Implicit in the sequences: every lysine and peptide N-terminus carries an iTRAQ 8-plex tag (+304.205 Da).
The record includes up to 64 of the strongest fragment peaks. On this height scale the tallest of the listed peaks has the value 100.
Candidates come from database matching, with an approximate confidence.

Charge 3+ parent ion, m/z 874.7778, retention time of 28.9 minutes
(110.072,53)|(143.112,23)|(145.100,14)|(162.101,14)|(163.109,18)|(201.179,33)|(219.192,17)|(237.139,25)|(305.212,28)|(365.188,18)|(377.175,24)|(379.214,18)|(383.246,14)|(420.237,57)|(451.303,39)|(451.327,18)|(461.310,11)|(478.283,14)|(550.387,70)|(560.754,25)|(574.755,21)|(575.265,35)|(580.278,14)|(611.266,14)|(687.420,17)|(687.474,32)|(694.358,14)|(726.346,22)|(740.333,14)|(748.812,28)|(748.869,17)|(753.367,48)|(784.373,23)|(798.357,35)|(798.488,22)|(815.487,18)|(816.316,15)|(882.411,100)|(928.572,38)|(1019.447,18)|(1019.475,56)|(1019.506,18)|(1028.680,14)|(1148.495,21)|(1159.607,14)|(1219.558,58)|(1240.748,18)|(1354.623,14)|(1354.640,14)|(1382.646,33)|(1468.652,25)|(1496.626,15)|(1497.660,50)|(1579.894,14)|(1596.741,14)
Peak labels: 451.327 (y1 +K) | 550.387 (y2 +V) | 815.487 (y4 +QH) | 928.572 (y5 +L) | 1240.748 (y8 +NVV) | 420.237 (b1 +D) | 753.367 (b4 +FGE) | 882.411 (b5 +E) | 1019.475 (b6 +H) | 1148.495 (b7 +E) | 574.755 (b7^2) | 1219.558 (b8 +A) | 1496.626 (b10 +YN) | 798.357 (b11^2 +V) | 798.488 (y4-NH3) | 740.333 (b10-NH3^2) | 1468.652 (a10) | 365.188 (internal QHV) | 110.072 (imm(H)) | 305.212 (whole tag)
Candidate peptides:
1. DFGEEHEAYNVVLQHVK [confident, 99%]
PTMs: only the fixed ones
Mass error: -22.2 ppm
Matched intensity: 50%
Bond coverage: 13 of 16
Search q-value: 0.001

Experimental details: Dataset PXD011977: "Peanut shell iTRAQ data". The sample was prepared from Arachis hypogaea. Conditions of this sample: run type: fraction series; material: shell; extract: high-pH reversed-phase peptide fraction; itraq channels: mixed treatment conditions. The peptides come from proteins digested with trypsin. Run on TripleTOF 5600.